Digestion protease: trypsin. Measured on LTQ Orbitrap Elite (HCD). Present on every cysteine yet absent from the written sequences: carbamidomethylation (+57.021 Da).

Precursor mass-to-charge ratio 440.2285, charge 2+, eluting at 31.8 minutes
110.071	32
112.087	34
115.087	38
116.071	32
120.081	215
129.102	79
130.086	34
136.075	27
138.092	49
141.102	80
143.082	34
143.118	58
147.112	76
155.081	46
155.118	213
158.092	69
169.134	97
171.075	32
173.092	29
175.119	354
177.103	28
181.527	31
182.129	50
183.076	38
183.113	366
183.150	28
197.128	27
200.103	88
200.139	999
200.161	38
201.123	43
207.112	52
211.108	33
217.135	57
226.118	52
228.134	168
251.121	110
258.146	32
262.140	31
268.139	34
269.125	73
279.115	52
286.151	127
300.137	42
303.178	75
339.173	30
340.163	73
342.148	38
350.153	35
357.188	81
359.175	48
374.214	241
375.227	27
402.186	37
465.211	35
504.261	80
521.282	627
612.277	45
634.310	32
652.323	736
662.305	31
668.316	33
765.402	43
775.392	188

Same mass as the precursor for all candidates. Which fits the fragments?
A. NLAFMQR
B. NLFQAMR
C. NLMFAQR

C fits best. Match counts for b and y ions: 5 for A, 4 for B and 8 for C.

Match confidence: firm
Ions assigned: 175.119: y(1); 303.178: y(2); 374.214: y(3); 521.282: y(4); 652.323: y(5); 765.402: y(6); 228.134: b(2); 359.175: b(3); 158.092: y(1)-NH3; 286.151: y(2)-NH3; 357.188: y(3)-NH3; 504.261: y(4)-NH3; 211.108: b(2)-NH3; 342.148: b(3)-NH3; 200.139: a(2); 200.103: internal AQ; 251.121: internal MF-CO; 279.115: internal MF; 350.153: internal MFA; 112.087: Imm-R-NH3; 120.081: Imm-F